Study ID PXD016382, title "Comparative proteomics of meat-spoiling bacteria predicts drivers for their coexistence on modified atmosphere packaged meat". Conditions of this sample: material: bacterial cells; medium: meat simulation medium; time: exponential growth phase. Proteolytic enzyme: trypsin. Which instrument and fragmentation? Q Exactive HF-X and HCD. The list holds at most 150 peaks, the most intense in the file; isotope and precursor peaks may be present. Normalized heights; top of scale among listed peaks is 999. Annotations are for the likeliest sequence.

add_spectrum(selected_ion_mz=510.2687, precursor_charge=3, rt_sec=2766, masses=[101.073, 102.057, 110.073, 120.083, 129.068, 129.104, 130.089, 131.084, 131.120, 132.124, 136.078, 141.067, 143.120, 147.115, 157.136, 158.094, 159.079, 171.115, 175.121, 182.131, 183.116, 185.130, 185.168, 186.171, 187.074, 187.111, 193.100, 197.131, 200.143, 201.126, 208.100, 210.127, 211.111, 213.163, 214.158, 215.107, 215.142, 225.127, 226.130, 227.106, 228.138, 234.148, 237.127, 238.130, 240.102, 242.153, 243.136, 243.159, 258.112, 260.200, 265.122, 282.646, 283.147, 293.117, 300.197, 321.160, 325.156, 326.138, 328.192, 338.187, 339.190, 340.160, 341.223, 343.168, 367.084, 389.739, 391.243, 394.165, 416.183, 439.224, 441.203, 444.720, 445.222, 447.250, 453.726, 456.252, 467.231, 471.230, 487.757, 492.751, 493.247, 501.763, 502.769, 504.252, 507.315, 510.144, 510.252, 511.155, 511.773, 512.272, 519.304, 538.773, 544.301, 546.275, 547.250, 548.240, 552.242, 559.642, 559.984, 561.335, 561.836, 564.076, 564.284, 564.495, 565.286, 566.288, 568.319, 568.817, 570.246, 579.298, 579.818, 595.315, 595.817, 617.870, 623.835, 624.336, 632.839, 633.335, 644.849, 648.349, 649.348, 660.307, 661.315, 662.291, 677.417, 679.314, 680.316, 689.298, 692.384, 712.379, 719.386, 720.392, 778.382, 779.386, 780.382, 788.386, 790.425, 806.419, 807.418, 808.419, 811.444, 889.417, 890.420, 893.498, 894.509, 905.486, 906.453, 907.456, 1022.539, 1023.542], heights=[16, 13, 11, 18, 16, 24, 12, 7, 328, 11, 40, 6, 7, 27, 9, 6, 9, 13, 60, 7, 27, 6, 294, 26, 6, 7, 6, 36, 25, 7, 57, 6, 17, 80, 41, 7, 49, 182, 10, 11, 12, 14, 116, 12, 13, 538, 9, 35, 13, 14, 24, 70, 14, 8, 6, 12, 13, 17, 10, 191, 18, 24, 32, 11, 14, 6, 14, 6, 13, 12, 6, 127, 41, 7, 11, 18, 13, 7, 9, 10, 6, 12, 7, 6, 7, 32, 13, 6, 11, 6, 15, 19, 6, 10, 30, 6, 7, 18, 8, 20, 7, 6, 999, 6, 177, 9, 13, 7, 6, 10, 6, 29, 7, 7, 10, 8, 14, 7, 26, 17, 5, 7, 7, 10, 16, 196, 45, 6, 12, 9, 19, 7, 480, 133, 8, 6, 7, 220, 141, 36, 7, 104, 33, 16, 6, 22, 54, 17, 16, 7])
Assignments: 175.121: y1 +R, 507.315: y4 +GFK, 677.417: y6 +IG, 389.739: y7^2 +T, 893.498: y8 +D, 447.250: y8^2, 1022.539: y9 +E, 568.319: y10^2 +L, 632.839: y11^2 +E, 265.122: b2 +TY, 394.165: b3 +E, 158.094: y1-NH3, 623.835: y11-H2O^2, 237.127: a2, 102.057: immonium E, 120.083: immonium F, 136.078: immonium Y, 238.130: a2 isotope, 568.817: y10^2 isotope, 624.336: y11-H2O^2 isotope, 633.335: y11^2 isotope, 894.509: y8 isotope, 1023.542: y9 isotope
ID: TYELEDTIGGFKR, 0.90
Modified residues: none | Calculated monoisotopic mass: 1527.7569 Da | Precursor error: +17.9 ppm | Intensity explained: 7% | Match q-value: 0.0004 | From protein: 16S rRNA (Guanine(966)-N(2))-methyltransferase RsmD (rsmD, A0A1D2KPV4) | Observed mass: 1527.784 Da | Residues whose order the peaks leave open: T1-Y2, I8-G9, G10-K12